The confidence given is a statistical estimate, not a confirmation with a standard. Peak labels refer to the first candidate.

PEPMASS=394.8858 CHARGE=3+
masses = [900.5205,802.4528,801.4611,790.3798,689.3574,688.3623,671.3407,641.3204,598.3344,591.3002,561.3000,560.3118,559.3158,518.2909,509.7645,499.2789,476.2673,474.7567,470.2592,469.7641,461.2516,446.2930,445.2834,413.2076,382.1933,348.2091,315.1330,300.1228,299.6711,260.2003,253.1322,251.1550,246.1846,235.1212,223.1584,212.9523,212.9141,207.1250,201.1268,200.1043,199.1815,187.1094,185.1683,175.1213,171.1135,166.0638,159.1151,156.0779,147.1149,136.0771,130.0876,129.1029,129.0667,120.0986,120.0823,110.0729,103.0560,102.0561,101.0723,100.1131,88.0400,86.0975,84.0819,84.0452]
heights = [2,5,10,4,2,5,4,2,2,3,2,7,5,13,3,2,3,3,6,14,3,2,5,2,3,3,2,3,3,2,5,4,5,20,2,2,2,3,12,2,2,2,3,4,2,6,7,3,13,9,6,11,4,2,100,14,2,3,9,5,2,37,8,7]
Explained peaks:
147.1149 → y1 +K
246.1846 → y2 +V
445.2834 → y4 +AQ
560.3118 → y5 +D
801.4611 → y7 +LQ
469.7641 → y8²⁺ +H
518.2909 → y9²⁺ +P
382.1933 → b3 +FPH
129.1029 → y1-H2O
130.0876 → y1-NH3
671.3407 → y6-NH3
461.2516 → y8-NH3²⁺
509.7645 → b9-H2O²⁺
200.1043 → int(AQ)
207.1250 → int(PH-CO)
223.1584 → int(HL-CO)
235.1212 → int(PH)
251.1550 → int(HL)
315.1330 → int(QDA)
348.2091 → int(PHL)
476.2673 → int(PHLQ)
591.3002 → int(PHLQD)
84.0452 → imm(Q-NH3)
84.0819 → imm(K-NH3)
86.0975 → imm(L/I)
88.0400 → imm(D)
101.0723 → imm(Q)
110.0729 → imm(H)
120.0823 → imm(F)
Possible identities:
1. FPHLQDAQVK: high, 99%
Modified residues: none
Precursor mass error: +13.7 ppm
Share of listed intensity explained: 71%
Backbone bonds with an ion: 7 of 9
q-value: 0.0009
Protein match: Exportin-1 (XPO1, O14980)
Protein positions: 986-995
Taxon: Homo sapiens
Precursor neutral mass: 1181.636 Da

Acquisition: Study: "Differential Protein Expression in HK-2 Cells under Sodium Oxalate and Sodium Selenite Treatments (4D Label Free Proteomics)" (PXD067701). Derived from Homo sapiens. Sample conditions: strain: HK-2; material: cells; treatment: sodium oxalate. The sample was digested using trypsin. Peptides were fragmented with HCD and the spectra were recorded on Q Exactive.